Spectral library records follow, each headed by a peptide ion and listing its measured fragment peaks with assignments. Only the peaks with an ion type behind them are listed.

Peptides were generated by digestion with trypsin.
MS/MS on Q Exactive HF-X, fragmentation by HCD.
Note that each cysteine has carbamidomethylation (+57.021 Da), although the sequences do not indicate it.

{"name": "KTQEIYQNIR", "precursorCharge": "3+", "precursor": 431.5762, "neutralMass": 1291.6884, "ions": [[101.073,364,"imm Q"],[102.057,429,"imm E"],[136.078,1000,"imm Y"],[175.121,192,"y1"],[288.207,81,"y2"],[402.251,367,"y3"],[469.245,84,"b4-H2O"],[487.257,288,"b4"],[513.286,229,"y4-NH3"],[530.311,495,"y4"],[600.344,299,"b5"],[676.350,89,"y5-NH3"],[693.377,376,"y5"]]}
Certainty: near certain, 99%

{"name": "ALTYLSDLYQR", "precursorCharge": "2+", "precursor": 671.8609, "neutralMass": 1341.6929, "ions": [[136.077,274,"imm Y"],[157.136,558,"a2"],[175.121,151,"y1"],[185.131,461,"b2"],[187.147,145,"LT-CO internal"],[215.142,238,"LT internal"],[237.126,458,"TY-CO internal"],[247.111,85,"TY-H2O internal"],[265.122,330,"TY internal"],[268.169,294,"b3-H2O"],[286.181,272,"b3"],[303.181,84,"y2"],[378.206,86,"LTY internal"],[431.235,178,"b4-H2O"],[449.245,79,"b4"],[466.247,154,"y3"],[579.332,328,"y4"],[694.360,215,"y5"],[781.394,1000,"y6"],[894.479,836,"y7"],[1057.545,404,"y8"],[1158.594,364,"y9"]]}
Certainty: near certain, 99%

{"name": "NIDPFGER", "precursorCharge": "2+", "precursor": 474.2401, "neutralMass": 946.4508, "ions": [[120.083,1000,"imm F"],[175.121,69,"y1"],[200.142,443,"a2"],[228.137,129,"b2"],[412.225,98,"a4"],[440.220,213,"b4"],[605.311,558,"y5"],[720.341,185,"y6"]]}
Certainty: near certain, 98%

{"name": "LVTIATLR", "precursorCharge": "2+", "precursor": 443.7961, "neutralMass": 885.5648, "ions": [[175.121,851,"y1"],[185.167,1000,"a2"],[213.163,355,"b2"],[460.293,472,"y4"],[573.380,214,"y5"]]}
Certainty: near certain, 98%

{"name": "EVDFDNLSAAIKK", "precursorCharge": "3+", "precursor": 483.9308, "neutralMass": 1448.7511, "ions": [[102.057,112,"a1"],[120.083,1000,"imm F"],[129.104,465,"y1-H2O"],[130.088,155,"y1-NH3"],[147.115,255,"y1"],[201.126,590,"a2"],[211.110,418,"b2-H2O"],[229.121,82,"b2"],[230.080,203,"DN internal"],[230.116,132,"SAA internal"],[235.111,907,"DF-CO internal"],[257.201,80,"y2-H2O"],[263.106,303,"DF internal"],[275.212,358,"y2"],[326.138,201,"b3-H2O"],[343.202,76,"LSAA internal"],[377.150,105,"FDN internal"],[378.134,133,"DFD internal"],[422.771,106,"y8++"],[459.335,176,"y4"],[480.286,455,"y9++"],[492.181,83,"DFDN internal"],[530.373,305,"y5"],[553.821,281,"y10++"],[602.827,125,"y11-NH3++"],[611.336,358,"y11++"],[617.406,818,"y6"],[730.491,206,"y7"],[844.533,165,"y8"],[942.534,99,"y9-NH3"],[959.567,234,"y9"]]}
Certainty: near certain, 99%